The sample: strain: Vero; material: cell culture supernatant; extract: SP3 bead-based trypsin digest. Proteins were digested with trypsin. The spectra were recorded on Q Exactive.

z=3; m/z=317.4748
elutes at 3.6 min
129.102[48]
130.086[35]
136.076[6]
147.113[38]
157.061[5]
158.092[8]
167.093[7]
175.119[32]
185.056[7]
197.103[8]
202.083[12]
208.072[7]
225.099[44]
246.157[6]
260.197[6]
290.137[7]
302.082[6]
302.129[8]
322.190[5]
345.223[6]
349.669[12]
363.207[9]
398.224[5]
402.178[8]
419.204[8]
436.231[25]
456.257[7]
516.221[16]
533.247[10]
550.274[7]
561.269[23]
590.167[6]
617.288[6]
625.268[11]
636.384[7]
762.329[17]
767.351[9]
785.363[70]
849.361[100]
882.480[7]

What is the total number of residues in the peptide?
Residues: 8.

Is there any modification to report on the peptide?
Yes; oxidation on M4.

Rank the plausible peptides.
TSHM[Oxidation]DCIK
Reliability: 99%

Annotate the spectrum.
129.102 is y1-H2O; 130.086 is y1-NH3; 147.113 is y1; 260.197 is y2; 363.207 is y3; 561.269 is y5-CH4SO; 625.268 is y5; 762.329 is y6; 785.363 is y7-CH4SO; 849.361 is y7

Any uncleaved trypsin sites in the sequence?
None present.

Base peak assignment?
What appears at m/z 849.361 is y7, namely the last 7 residues (SHMDCIK), charge 1+.

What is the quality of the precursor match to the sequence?
Error +3.0 ppm vs. calculated m/z 317.4739.

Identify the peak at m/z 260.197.
That's y2 at m/z 260.197, in other words the last 2 residues (IK), charge 1+.